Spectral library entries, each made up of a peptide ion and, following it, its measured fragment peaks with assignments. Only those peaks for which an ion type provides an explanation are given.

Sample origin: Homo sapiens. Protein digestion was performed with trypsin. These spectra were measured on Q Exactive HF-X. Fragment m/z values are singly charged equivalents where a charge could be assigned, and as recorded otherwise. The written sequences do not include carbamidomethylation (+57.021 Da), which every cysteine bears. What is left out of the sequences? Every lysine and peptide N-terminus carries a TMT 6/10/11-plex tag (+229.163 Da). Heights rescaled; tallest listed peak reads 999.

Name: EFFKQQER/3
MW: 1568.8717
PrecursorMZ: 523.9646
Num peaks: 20
101.071 94 immonium Q
102.055 104 immonium E
112.087 106 immonium R-NH3
120.081 218 immonium F
158.093 136 y1-NH3
175.120 580 y1
230.171 875 intact tag
331.219 69 a1
359.214 158 b1
506.282 126 b2
625.360 106 a3
653.351 48 b3
982.615 106 a4
1010.610 271 b4
1064.602 103 y6
1138.671 160 b5
1211.678 135 y7
1238.732 60 a6
1266.728 82 b6
1569.883 999 precursor
Confidence: 99%

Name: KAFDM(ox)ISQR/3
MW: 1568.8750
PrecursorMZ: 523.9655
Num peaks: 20
101.071 35 immonium Q
112.087 64 immonium R-NH3
120.081 40 immonium F
158.093 76 y1-NH3
175.119 261 y1
230.171 999 intact tag
286.152 33 y2-NH3
294.218 44 b1 2+
373.185 38 y3-NH3
559.434 92 a1
586.332 185 y5-CH4SO
658.466 42 b2
777.540 167 a3
805.535 46 b3
892.568 95 a4
919.465 45 y8-CH4SO
920.562 507 b4
1003.602 121 b5-CH4SO
1116.686 35 b6-CH4SO
1203.723 34 b7-CH4SO
Confidence: 99%

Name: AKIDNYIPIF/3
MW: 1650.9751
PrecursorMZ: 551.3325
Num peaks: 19
120.081 155 immonium F
136.076 178 immonium Y
166.087 93 y1
183.150 340 internal-IP-CO
211.145 130 internal-IP
230.171 72 intact tag
279.171 35 y2
301.208 12 b1
376.224 56 y3
630.472 13 a2
658.467 51 b2
743.556 24 a3
771.551 34 b3
886.578 634 b4
983.596 15 b5-NH3
1000.622 999 b5
1135.691 965 a6
1163.686 628 b6
1276.770 82 b7
Confidence: 99%